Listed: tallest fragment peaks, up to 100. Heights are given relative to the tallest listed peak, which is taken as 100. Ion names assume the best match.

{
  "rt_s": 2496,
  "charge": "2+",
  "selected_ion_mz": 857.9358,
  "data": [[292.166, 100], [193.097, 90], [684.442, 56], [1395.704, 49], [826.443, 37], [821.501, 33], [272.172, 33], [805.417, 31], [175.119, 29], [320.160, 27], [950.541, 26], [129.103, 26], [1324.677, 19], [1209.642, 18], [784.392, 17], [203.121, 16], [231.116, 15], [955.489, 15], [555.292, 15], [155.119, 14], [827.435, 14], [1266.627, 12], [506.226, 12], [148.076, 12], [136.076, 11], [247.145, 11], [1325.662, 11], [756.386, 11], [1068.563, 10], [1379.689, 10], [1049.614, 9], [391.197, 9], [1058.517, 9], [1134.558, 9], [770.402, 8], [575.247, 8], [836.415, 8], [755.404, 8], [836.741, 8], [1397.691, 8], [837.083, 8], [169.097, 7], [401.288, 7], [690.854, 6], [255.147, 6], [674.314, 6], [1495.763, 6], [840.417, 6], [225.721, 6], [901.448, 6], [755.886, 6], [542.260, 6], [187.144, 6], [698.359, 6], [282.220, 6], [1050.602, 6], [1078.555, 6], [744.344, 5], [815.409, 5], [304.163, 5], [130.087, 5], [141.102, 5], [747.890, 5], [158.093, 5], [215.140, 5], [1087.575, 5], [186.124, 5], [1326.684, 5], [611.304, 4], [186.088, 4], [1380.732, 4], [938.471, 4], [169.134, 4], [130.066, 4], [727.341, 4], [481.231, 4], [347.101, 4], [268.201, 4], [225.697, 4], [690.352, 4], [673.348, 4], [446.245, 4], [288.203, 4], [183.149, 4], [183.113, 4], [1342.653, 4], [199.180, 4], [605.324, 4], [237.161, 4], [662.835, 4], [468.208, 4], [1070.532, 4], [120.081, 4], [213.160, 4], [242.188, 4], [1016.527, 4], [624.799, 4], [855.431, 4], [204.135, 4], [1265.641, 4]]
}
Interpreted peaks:
175.119	y(1)+ +R
288.203	y(2)+ +L
401.288	y(3)+ +L
684.442	y(6)+ +PSV
821.501	y(7)+ +H
950.541	y(8)+ +E
1049.614	y(9)+ +V
1209.642	y(10)+ +C[Carbamidomethyl]
605.324	y(10)++
1324.677	y(11)+ +D
662.835	y(11)++
1395.704	y(12)+ +A
698.359	y(12)++
747.890	y(13)++ +V
320.160	b(2)+ +[Carbamidomethyl]-YV
391.197	b(3)+ +A
506.226	b(4)+ +D
158.093	y(1)-NH3+
193.097	a(1)+
292.166	a(2)+
213.160	internal VL
347.101	internal ADC[Carbamidomethyl]
136.076	imm(Y)
Candidates: {"[Carbamidomethyl]-YVADC[Carbamidomethyl]VEHPSVLLR": 0.75}
Neutral mass: 1713.857 Da

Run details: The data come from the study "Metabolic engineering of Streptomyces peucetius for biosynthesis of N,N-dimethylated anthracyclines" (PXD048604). The sample analysed here came from Streptomyces peucetius subsp. caesius. Digested with trypsin. MS/MS on Q Exactive HF, fragmentation by HCD.